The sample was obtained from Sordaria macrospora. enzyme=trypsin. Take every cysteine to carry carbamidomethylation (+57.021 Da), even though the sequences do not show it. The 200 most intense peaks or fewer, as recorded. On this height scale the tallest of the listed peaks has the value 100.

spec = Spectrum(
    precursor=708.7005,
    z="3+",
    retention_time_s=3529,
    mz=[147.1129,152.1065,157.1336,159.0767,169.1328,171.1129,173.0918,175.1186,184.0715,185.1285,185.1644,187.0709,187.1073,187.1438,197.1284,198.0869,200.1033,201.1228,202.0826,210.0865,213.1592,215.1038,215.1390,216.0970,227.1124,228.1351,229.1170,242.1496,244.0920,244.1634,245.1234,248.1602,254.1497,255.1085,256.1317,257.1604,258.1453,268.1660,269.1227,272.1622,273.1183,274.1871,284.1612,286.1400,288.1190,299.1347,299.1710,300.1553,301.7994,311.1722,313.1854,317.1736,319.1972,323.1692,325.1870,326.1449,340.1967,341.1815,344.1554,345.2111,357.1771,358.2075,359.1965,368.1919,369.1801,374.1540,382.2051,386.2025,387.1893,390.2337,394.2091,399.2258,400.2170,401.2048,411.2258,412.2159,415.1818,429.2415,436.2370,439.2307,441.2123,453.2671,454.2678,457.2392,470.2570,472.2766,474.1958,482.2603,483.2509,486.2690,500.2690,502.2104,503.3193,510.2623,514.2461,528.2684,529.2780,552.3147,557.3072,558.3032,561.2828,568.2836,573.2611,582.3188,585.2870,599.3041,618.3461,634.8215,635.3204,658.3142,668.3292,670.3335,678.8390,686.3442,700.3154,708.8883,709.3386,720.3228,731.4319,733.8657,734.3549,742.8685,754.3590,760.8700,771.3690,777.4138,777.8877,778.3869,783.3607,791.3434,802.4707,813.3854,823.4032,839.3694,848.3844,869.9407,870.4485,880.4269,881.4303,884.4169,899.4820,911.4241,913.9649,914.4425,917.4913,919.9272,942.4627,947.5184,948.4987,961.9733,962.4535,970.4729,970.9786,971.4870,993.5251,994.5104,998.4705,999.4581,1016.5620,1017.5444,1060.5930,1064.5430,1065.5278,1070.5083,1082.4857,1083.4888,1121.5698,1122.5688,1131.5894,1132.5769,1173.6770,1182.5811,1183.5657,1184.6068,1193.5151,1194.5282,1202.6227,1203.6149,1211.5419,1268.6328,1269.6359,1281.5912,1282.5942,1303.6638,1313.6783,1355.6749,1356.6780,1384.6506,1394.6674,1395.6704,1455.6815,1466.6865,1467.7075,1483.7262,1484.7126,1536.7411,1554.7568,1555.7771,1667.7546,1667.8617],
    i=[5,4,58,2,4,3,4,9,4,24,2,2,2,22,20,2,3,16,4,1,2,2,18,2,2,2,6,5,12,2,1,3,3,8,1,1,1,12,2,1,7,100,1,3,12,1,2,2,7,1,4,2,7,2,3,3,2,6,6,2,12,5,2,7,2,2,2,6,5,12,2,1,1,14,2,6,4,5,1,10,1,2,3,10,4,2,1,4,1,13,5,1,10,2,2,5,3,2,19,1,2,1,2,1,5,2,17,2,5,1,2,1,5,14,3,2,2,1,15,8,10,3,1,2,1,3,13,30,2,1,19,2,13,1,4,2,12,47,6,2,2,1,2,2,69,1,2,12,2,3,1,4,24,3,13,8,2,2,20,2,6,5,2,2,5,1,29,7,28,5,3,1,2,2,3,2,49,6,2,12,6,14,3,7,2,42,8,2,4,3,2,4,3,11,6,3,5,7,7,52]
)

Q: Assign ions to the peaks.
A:
175.1186	y1
274.1871	y2
486.2690	y4
557.3072	y5
686.3442	y6
823.4032	y7
880.4269	y8
993.5251	y9
1064.5430	y10
1121.5698	y11
561.2828	y11(2+)
1268.6328	y12
634.8215	y12(2+)
1355.6749	y13
1483.7262	y14
1554.7568	y15
777.8877	y15(2+)
1667.8617	y16
869.9407	y17(2+)
970.4729	y20(2+)
185.1285	b2
242.1496	b3
299.1710	b4
386.2025	b5
457.2392	b6
1131.5894	b13
257.1604	y2-NH3
668.3292	y6-H2O
1466.6865	y14-NH3
733.8657	y14-NH3(2+)
1536.7411	y15-H2O
961.9733	y20-NH3(2+)
368.1919	b5-H2O
439.2307	b6-H2O
552.3147	b7-H2O
157.1336	a2
358.2075	a5
159.0767	int. SA
171.1129	int. LG
184.0715	int. GGS-H2O
187.1073	int. DV-CO
198.0869	int. QS-H2O
200.1033	int. AQ
202.0826	int. GGS
215.1038	int. DV
216.0970	int. QS
228.1351	int. LGG
254.1497	int. SAL-H2O
272.1622	int. SAL
273.1183	int. GGSA
313.1854	int. LAQ
400.2170	int. LAQS
881.4303	y8 isotope
1122.5688	y11 isotope
1269.6359	y12 isotope
1356.6780	y13 isotope

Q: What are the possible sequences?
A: ALGGSALAQSFGAIGHEAPDVR, 0.99
Further peaks fit a co-eluting peptide: LTADVDALDIAATK, charge 2, m/z 708.88; its peaks: y1 147.1129, b2 215.1390, y2 248.1602, y3 319.1972, y4 390.2337, b4 401.2048, b5 500.2690, y5 503.3193, y6 618.3461, y7 731.4319, y8 802.4707, b9 914.4425, y9 917.4913, y10 1016.5620, y12 1202.6227, y13 1303.6638